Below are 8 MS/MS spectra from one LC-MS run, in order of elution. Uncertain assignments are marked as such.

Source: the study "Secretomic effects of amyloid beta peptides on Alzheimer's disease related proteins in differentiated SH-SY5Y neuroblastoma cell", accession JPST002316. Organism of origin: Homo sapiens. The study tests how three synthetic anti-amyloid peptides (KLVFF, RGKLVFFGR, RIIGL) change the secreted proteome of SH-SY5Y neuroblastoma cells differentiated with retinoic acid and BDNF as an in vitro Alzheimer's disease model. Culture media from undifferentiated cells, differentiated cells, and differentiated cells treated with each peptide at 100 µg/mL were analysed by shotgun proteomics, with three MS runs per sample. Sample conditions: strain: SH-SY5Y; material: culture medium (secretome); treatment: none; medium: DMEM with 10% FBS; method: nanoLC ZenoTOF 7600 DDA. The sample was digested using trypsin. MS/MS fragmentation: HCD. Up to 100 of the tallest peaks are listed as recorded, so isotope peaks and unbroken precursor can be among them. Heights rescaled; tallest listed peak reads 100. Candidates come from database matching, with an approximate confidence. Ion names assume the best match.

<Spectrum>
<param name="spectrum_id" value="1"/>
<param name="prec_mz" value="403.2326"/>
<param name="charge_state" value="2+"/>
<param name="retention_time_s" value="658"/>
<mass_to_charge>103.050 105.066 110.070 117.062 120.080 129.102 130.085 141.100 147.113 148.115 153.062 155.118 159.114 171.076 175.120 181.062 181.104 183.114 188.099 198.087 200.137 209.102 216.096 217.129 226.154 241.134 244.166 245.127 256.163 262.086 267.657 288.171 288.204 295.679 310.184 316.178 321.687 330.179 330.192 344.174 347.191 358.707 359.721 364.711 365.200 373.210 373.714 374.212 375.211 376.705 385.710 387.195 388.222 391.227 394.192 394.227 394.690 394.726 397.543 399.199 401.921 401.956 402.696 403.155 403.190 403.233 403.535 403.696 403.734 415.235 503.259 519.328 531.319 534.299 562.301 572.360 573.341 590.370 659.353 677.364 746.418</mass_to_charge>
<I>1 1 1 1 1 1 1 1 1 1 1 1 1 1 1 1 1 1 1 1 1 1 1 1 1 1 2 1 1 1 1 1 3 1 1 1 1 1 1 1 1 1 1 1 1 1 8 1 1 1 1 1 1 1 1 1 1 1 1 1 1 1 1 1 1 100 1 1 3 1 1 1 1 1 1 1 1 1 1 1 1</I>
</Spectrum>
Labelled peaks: none
Peptide candidates: not identified
Measured neutral mass: 804.451 Da

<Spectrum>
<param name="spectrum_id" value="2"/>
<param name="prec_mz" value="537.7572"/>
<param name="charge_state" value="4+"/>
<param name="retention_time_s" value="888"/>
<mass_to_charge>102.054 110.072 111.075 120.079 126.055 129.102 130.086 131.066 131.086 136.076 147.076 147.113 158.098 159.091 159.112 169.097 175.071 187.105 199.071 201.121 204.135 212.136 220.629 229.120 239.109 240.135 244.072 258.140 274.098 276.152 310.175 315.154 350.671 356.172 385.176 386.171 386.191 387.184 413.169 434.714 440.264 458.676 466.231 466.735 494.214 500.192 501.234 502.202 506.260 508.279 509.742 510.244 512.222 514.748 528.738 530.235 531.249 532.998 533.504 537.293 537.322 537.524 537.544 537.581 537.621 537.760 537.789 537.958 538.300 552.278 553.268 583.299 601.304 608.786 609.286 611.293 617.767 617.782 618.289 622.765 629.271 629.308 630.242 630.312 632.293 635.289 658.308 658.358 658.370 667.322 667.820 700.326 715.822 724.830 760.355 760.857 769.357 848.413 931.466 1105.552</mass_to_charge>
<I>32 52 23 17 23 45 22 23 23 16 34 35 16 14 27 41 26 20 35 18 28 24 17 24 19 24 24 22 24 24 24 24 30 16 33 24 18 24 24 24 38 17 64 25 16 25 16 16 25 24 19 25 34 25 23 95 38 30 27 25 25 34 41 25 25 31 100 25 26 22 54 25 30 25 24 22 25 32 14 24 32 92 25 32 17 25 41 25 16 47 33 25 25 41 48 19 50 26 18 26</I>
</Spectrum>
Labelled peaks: [(530.235, "b5"), (629.308, "b6"), (466.231, "y9 2+"), (553.268, "y11 2+"), (110.072, "H immonium"), (760.355, "y15 2+"), (667.322, "y13 2+"), (129.102, "y1-H2O"), (658.308, "y13-H2O 2+"), (724.830, "y14 2+"), (440.264, "y4"), (147.113, "y1"), (512.222, "b5-H2O"), (667.820, "y13 2+ isotope"), (102.054, "E immonium"), (617.782, "y12 2+"), (630.312, "b6 isotope"), (350.671, "b7 2+"), (601.304, "a6"), (204.135, "y2"), (466.735, "y9 2+ isotope"), (608.786, "y12-H2O 2+"), (715.822, "y14-H2O 2+"), (315.154, "b6 2+"), (609.286, "y12-H2O 2+ isotope"), (130.086, "y1-NH3"), (611.293, "b6-H2O"), (187.105, "y2-NH3"), (239.109, "b2"), (760.857, "y15 2+ isotope"), (509.742, "y10 2+"), (931.466, "y9"), (120.079, "F immonium"), (356.172, "internal AFH"), (658.370, "y6"), (501.234, "y10-NH3 2+"), (618.289, "y12 2+ isotope")]
Peptide candidates:
* HTFSGVAS[+27.9949]VESSSGEAFHVGK - highly likely, 85%
Mods: formylation on S8 | Calculated monoisotopic mass: 2146.9920 Da | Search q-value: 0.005 | Protein: Alpha-2-HS-glycoprotein (AHSG, P12763) | Measured neutral mass: 2147.000 Da

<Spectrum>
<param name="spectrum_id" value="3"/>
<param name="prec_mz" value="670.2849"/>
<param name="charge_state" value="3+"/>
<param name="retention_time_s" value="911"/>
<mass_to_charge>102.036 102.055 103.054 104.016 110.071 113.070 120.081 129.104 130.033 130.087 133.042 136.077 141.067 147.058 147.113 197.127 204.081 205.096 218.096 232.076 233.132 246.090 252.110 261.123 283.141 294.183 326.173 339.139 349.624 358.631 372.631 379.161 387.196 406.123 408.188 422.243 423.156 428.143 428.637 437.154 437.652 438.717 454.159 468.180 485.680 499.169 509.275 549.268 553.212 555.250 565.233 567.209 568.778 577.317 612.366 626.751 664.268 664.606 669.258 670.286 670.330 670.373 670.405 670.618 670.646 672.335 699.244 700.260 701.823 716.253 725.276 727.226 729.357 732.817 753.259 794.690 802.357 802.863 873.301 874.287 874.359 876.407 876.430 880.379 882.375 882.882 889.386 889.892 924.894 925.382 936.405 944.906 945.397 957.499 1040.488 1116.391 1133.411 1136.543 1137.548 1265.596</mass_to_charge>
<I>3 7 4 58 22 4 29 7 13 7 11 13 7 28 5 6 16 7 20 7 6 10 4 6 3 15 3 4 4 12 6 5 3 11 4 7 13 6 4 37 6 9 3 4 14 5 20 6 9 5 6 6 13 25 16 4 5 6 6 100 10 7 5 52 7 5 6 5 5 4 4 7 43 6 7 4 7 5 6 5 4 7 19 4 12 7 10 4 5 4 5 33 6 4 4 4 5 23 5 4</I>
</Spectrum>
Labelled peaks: [(670.286, "precursor 3+"), (729.357, "y7"), (437.154, "b7 2+"), (120.081, "F immonium"), (147.058, "a1"), (1136.543, "y10"), (110.071, "H immonium"), (509.275, "y5"), (218.096, "a2"), (876.430, "y8"), (204.081, "internal AC[+57.0215]-CO"), (294.183, "y2"), (485.680, "b8 2+"), (568.778, "y10 2+"), (136.077, "Y immonium"), (882.375, "y15 2+"), (406.123, "b3"), (133.042, "C(cam) immonium"), (246.090, "b2"), (438.717, "y8 2+"), (802.357, "y14 2+"), (129.104, "y1-H2O"), (205.096, "internal FG"), (102.055, "E immonium"), (232.076, "internal AC[+57.0215]"), (422.243, "y4"), (130.087, "y1-NH3"), (727.226, "b6-NH3"), (882.882, "y15 2+ isotope"), (664.606, "precursor-H2O 3+ isotope"), (567.209, "b9 2+"), (428.143, "b7-H2O 2+"), (873.301, "b7"), (372.631, "b6 2+"), (437.652, "b7 2+ isotope"), (261.123, "internal PY"), (672.335, "y6"), (1137.548, "y10 isotope"), (701.823, "y12 2+"), (499.169, "internal C[+57.0215]SNH"), (664.268, "precursor-H2O 3+"), (802.863, "y14 2+ isotope"), (1133.411, "b9"), (379.161, "internal YSGA"), (147.113, "y1"), (252.110, "internal NH"), (339.139, "internal SNH"), (428.637, "b7-NH3 2+"), (1116.391, "b9-NH3"), (1265.596, "y11")]
Peptide candidates:
* C[+71.0371]AC[+57.0215]SNHEPYFGYSGAFK - more likely than not, 75%
Measured neutral mass: 2007.833 Da

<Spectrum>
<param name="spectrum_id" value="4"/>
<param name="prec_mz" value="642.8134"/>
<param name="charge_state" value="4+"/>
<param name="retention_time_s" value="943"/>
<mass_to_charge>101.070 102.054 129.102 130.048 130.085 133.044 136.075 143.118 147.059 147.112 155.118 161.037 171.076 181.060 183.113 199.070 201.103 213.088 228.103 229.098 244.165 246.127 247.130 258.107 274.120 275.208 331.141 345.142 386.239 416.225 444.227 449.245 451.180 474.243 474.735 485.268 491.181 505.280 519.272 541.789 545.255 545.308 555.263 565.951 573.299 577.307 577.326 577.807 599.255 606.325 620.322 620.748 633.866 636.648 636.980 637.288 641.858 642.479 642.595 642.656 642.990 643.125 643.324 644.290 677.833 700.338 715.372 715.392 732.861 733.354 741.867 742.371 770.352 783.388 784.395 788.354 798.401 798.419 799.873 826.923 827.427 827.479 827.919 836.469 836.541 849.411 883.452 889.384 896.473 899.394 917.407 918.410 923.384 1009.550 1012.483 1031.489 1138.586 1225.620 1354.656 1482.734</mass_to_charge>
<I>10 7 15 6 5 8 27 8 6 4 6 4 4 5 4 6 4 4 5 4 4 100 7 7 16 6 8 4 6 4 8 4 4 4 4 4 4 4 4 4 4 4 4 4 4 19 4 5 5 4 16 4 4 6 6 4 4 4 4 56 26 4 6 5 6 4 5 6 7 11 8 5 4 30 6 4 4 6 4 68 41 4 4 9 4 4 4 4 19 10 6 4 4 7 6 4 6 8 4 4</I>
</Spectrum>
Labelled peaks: [(136.075, "Y immonium"), (577.307, "y11 2+"), (101.070, "Q immonium"), (836.469, "y8"), (102.054, "E immonium"), (1012.483, "y17 2+"), (715.372, "y13 2+"), (577.807, "y11 2+ isotope"), (545.255, "b5"), (541.789, "y10 2+"), (545.308, "y11-CH4SO 2+")]
Peptide candidates:
* KSVDDYQEC[+71.0371]YLAM[+15.9949]VPSHAVVAR - less likely, 35%
Measured neutral mass: 2567.224 Da

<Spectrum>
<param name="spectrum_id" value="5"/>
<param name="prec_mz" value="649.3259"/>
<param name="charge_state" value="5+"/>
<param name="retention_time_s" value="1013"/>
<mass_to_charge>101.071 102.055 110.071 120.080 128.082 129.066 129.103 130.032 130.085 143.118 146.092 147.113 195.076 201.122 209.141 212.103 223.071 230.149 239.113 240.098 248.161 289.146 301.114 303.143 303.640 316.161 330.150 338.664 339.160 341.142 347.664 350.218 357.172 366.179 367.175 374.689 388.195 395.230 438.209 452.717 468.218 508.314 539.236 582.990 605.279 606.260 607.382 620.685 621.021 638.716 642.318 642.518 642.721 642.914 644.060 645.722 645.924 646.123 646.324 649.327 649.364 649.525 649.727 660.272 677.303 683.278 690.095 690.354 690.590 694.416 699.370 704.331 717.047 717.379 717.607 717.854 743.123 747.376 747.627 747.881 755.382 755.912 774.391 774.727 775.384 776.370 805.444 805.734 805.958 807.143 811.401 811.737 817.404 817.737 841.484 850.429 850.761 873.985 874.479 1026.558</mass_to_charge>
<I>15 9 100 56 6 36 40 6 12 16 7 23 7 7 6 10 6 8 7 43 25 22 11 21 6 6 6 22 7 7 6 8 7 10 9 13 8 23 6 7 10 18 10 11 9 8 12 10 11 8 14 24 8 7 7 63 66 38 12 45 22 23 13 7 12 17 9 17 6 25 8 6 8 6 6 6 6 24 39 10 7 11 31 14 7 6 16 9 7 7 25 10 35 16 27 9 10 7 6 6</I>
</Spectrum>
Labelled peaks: none
Peptide candidates: not identified
Measured neutral mass: 3241.593 Da

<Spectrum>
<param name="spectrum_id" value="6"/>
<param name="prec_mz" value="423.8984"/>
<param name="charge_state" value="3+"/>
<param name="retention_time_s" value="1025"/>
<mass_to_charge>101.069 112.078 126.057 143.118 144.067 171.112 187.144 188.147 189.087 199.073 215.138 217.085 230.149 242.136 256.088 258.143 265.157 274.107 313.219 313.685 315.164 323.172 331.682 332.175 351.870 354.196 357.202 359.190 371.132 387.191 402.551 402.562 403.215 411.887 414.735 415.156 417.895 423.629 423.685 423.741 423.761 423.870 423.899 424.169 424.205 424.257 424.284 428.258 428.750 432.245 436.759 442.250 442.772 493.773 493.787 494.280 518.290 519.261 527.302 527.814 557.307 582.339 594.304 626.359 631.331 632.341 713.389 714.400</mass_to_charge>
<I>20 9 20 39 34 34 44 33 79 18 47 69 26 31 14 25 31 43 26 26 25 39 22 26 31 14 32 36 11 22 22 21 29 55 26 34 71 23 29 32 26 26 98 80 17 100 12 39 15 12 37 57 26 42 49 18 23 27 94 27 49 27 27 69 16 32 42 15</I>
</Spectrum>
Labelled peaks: [(423.899, "precursor 3+"), (527.302, "y11 2+"), (189.087, "a2"), (417.895, "precursor-H2O 3+"), (626.359, "y6"), (217.085, "b2"), (442.250, "y9 2+"), (274.107, "b3"), (713.389, "y7"), (428.258, "y4"), (359.190, "a4"), (357.202, "y7 2+"), (265.157, "y5 2+"), (351.870, "y11 3+"), (313.685, "y6 2+"), (258.143, "internal GLS"), (518.290, "y11-H2O 2+"), (387.191, "b4"), (199.073, "b2-H2O"), (256.088, "b3-H2O")]
Peptide candidates:
* DTGLGLSPTAS[-18.0106]LR - more likely than not, 75%
* DTGLGLSPT[-18.0106]ASLR - less likely, 10%
Localization is not certain.
Protein: Alpha-2-macroglobulin (A2M, Q7SIH1) | Measured neutral mass: 1268.673 Da

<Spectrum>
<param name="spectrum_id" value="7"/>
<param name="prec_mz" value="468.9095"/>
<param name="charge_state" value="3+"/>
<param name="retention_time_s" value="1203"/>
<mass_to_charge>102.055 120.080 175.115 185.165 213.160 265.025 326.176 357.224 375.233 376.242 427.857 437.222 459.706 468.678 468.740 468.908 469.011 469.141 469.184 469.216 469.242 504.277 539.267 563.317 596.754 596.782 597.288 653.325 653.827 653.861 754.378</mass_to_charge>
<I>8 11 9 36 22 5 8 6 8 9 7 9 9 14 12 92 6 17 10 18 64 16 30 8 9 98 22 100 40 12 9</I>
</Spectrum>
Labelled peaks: [(653.325, "y10 2+"), (596.782, "y9 2+"), (468.908, "precursor 3+"), (653.827, "y10 2+ isotope"), (185.165, "a2"), (213.160, "b2"), (597.288, "y9 2+ isotope"), (504.277, "y4"), (120.080, "F immonium"), (754.378, "b6"), (102.055, "E immonium"), (326.176, "y5 2+"), (375.233, "y3"), (357.224, "y3-H2O")]
Peptide candidates:
* VLDQYIFELSR and a sodium ion in place of a proton (+21.982 Da), position not fixed by the fragments - highly likely, 90%
Protein: Vitamin D-binding protein (GC, Q3MHN5) | Measured neutral mass: 1403.707 Da

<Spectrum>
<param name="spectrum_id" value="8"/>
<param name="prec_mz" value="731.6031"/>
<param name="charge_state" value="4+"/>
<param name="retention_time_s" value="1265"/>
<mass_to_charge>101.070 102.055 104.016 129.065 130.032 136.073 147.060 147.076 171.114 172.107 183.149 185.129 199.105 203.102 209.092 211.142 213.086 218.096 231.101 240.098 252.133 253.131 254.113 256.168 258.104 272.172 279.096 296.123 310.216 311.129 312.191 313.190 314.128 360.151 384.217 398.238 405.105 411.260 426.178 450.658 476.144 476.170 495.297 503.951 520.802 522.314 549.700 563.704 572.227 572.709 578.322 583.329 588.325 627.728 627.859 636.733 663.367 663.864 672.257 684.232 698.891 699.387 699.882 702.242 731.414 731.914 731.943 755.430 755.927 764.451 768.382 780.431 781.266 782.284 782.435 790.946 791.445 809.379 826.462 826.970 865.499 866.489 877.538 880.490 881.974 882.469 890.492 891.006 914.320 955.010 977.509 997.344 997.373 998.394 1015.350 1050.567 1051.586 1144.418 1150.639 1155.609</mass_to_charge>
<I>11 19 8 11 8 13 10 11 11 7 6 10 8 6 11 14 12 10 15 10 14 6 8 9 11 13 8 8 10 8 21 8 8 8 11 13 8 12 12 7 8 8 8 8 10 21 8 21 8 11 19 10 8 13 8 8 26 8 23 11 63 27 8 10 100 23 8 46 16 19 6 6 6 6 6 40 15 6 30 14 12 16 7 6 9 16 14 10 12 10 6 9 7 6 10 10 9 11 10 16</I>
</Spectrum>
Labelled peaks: [(698.891, "y12 2+"), (755.430, "y13 2+"), (790.946, "y14 2+"), (826.462, "y15 2+"), (699.387, "y12 2+ isotope"), (663.367, "y11 2+"), (522.314, "y4"), (102.055, "a1"), (764.451, "y6"), (578.322, "y9 2+"), (755.927, "y13 2+ isotope"), (882.469, "y16-NH3 2+ isotope"), (1155.609, "y9"), (791.445, "y14 2+ isotope"), (890.492, "y16 2+"), (211.142, "internal LP"), (826.970, "y15 2+ isotope"), (272.172, "y2"), (136.073, "Y immonium"), (213.086, "internal DP"), (914.320, "b8"), (101.070, "Q immonium"), (171.114, "internal AV"), (209.092, "b2-H2O"), (684.232, "b6-H2O"), (1144.418, "b10"), (185.129, "internal AL"), (520.802, "y8 2+"), (1015.350, "b9"), (702.242, "b6"), (955.010, "y17 2+"), (881.974, "y16-NH3 2+"), (997.344, "b9-H2O"), (199.105, "a2"), (279.096, "internal DY"), (476.144, "internal AC[+57.0215]D[+14.0157]D"), (503.951, "y13 3+"), (663.864, "y11 2+ isotope"), (699.882, "y12 2+ 2nd isotope"), (405.105, "internal C[+57.0215]D[+14.0157]D"), (627.859, "y10 2+"), (877.538, "y7"), (183.149, "internal LP-CO"), (781.266, "b7-H2O"), (782.435, "y14-NH3 2+")]
Peptide candidates:
* EPAC[+57.0215]D[+14.0157]DPDTEQAALAAVDYINKHLPR - about even, 40%
* EPAC[+57.0215]DD[+14.0157]PDTEQAALAAVDYINKHLPR - about even, 40%
* E[+14.0157]PAC[+57.0215]DDPDTEQAALAAVDYINKHLPR - less likely, 10%
Localization is not certain.
Protein: Alpha-2-HS-glycoprotein (AHSG, P12763) | Measured neutral mass: 2922.383 Da